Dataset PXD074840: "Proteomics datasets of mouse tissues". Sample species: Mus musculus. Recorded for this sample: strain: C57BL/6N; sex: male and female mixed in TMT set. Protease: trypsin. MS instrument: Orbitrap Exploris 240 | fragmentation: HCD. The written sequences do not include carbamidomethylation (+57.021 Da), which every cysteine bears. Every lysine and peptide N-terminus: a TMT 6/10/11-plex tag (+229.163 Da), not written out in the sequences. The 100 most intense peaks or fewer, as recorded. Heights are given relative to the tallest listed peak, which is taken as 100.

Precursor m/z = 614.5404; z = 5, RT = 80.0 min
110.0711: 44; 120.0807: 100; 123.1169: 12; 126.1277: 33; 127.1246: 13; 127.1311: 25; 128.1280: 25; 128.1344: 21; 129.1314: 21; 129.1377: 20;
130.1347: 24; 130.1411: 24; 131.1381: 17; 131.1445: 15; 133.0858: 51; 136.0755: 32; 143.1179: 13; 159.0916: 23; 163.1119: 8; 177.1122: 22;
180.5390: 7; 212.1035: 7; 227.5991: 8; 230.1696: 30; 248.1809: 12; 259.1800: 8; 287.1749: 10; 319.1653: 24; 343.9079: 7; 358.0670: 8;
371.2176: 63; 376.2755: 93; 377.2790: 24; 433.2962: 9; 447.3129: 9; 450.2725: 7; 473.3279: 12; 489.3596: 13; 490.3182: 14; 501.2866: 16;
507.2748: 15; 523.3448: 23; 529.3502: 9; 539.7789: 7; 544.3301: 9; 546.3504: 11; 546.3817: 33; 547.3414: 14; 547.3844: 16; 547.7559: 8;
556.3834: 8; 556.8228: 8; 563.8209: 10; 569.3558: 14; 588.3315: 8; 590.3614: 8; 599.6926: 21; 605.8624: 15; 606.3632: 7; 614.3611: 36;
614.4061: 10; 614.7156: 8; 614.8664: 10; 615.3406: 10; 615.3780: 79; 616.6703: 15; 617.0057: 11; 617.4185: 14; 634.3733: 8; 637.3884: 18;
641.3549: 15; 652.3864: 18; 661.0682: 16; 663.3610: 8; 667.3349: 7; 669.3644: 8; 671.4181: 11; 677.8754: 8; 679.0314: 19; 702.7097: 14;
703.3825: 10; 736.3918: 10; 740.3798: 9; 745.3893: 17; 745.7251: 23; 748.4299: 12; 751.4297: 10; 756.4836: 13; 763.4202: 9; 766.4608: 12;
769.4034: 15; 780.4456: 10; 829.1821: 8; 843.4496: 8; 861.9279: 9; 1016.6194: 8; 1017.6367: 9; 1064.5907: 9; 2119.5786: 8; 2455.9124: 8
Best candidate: ATAAVIFLHGLGDTGHGWAEAFAGIK
Conf.: 90%
Modified residues: only the fixed ones
Formula: C137[13C]8H220N34[15N]2O37
Bonds covered: 10 of 25
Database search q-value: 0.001
Protein's organism: Mus musculus
Precursor neutral mass: 3067.666 Da
Assigned peaks:
Imm-F 120.0807
y1+ 376.2755
Imm-H 110.0711
reporter ion 126.1277
y3+ 546.3817
intact tag 230.1696
reporter ion 127.1311
reporter ion 128.1280
reporter ion 130.1347
y1+ isotope 377.2790
reporter ion 130.1411
b20+++ isotope 745.7251
Imm-W 159.0916
reporter ion 129.1314
reporter ion 128.1344
reporter ion 129.1377
b20+++ 745.3893
reporter ion 131.1381
y3+ isotope 547.3844
reporter ion 131.1445
b10++ 605.8624
b17+++ 616.6703
y4+ 617.4185
reporter ion 127.1246
y2+ 489.3596
b6+ 756.4836
b13++ 748.4299
b17+++ isotope 617.0057
y3-NH3+ 529.3502
b4+ 544.3301
b10++ isotope 606.3632